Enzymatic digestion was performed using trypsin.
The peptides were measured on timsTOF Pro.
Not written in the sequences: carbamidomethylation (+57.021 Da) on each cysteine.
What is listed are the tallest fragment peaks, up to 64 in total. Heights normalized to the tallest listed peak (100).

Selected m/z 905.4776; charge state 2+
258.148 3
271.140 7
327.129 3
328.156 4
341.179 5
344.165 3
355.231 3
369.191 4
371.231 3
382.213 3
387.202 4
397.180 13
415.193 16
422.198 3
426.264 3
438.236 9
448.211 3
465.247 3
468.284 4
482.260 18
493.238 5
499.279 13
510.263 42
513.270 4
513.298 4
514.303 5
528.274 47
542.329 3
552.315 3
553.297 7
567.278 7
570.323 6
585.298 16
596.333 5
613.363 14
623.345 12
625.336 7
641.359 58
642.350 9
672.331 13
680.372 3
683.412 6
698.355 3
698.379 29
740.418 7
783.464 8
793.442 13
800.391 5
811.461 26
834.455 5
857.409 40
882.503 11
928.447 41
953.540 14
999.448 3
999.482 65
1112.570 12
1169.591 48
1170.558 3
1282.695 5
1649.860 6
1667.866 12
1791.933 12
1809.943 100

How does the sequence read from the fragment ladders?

With a charge of 2+, the precursor at m/z 905.4776 amounts to 1808.941 Da as a neutral molecule.

We read the y series from the C-terminus, starting from water plus a proton (19.018):
y(n) 438.236: +419.218 = an unresolved gap
y(n) 585.298: +147.062 = F
y(n) 672.331: +87.033 = S
y(n) 800.391: +128.060 = Q
y(n) 857.409: +57.018 = G
y(n) 928.447: +71.038 = A
y(n) 999.482: +71.035 = A
y(n) 1112.570: +113.088 = L/I
y(n) 1169.591: +57.021 = G
y(n) 1667.866: +498.275 = an unresolved gap
Gap between the last y ion and the whole peptide (MH+): 142.08 = a mass that would fit A + A

Reading from the N-terminal end, the b series starts at a proton (1.007):
b(n) 271.140: +270.133 = possibly N + R (order not shown)
b(n) 328.156: +57.016 = G
b(n) 415.193: +87.037 = S
b(n) 528.274: +113.081 = L/I
b(n) 641.359: +113.085 = L/I
b(n) 698.379: +57.020 = G
b(n) 811.461: +113.082 = L/I
b(n) 882.503: +71.042 = A
b(n) 953.540: +71.037 = A

Joining the ladders at b 271.140 and y 1667.866: 128.05 = Q

So far the sequence reads <142.08>QGSLLGLAAGQSF<419.218>, with masses in place of the unread parts. Read L as L or I.

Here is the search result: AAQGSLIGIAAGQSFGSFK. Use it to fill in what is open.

AA accounts for the 142.08 gap (calc. 142.074).
GSFK accounts for the 419.218 gap (calc. 419.217).
Whole peptide: calculated 1808.942 Da, measured 1808.941.

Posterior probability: 99%
Peak assignments: 271.140 [b3]; 328.156 [b4]; 355.231 [int IGIA]; 397.180 [b5-H2O]; 415.193 [b5]; 438.236 [y4]; 510.263 [b6-H2O]; 528.274 [b6]; 585.298 [y5]; 613.363 [a7]; 623.345 [b7-H2O]; 641.359 [b7]; 672.331 [y6]; 680.372 [b8-H2O]; 698.379 [b8]; 783.464 [a9]; 793.442 [b9-H2O]; 800.391 [y7]; 811.461 [b9]; 857.409 [y8]; 882.503 [b10]; 928.447 [y9]; 953.540 [b11]; 999.482 [y10]; 1112.570 [y11]; 1169.591 [y12]; 1282.695 [y13]; 1649.860 [y17-H2O]; 1667.866 [y17]; 1809.943 [precursor]